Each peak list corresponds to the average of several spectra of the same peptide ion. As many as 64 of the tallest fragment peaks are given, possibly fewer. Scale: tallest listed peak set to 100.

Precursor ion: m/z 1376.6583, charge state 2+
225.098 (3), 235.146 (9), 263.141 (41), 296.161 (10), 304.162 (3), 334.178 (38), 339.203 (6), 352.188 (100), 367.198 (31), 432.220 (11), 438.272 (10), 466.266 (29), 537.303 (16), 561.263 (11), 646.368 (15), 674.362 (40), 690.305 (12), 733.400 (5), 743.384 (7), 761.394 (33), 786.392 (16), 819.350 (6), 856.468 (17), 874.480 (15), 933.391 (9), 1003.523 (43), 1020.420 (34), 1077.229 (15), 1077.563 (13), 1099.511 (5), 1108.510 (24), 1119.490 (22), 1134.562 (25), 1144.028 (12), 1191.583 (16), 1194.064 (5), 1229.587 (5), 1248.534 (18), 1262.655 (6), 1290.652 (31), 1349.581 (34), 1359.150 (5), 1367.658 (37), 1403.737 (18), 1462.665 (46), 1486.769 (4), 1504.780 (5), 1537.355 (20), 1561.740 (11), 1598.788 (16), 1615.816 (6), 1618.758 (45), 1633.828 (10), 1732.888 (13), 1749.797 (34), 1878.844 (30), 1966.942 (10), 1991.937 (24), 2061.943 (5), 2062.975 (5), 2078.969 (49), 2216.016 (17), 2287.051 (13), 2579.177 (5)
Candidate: Q[Gln->pyro-Glu]LAAVAHSLEMGVLTEVSNEEEQER 99%
Formula: C115H186N32O44S; Share of listed intensity explained: 76%; Backbone bonds with an ion: 21 of 24; From protein: Tryptophan biosynthesis protein TrpCF (trpC, P00909); Organism: Escherichia coli; Order not shown by the fragments: Q1-A3, E24-R25
Annotation:
  2078.969 y18
  1462.665 y12
  1618.758 y14
  1003.523 b10
  674.362 b7
  1367.658 p-H2O^2+
  1349.581 y11
  1749.797 y15
  1020.420 y8
  761.394 b8
  367.198 b4
  1290.652 b13
  1878.844 y16
  466.266 b5
  1134.562 b11
  1991.937 y17
  1108.510 y19^2+
  1119.490 y9
  1403.737 b14
  1248.534 y10
  2216.016 y19
  856.468 b9-H2O
  1191.583 b12
  537.303 b6
  874.480 b9
  646.368 a7
  2287.051 y20
  1732.888 b17
  1144.028 y20^2+
  690.305 y5
  1561.740 y13
  432.220 y3
  561.263 y4
  438.272 a5
  1633.828 b16
  296.161 b3
  933.391 y7
  743.384 b8-H2O
  1615.816 b16-H2O
  1262.655 a13
  339.203 a4
  819.350 y6
  1504.780 b15
  2062.975 y18-NH3 isotope
  733.400 a8
  1099.511 y19-H2O^2+
  2061.943 y18-NH3
  1486.769 b15-H2O
  304.162 y2
  225.098 internal-HS

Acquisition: This one is from Escherichia coli. Fragment ions were generated by HCD.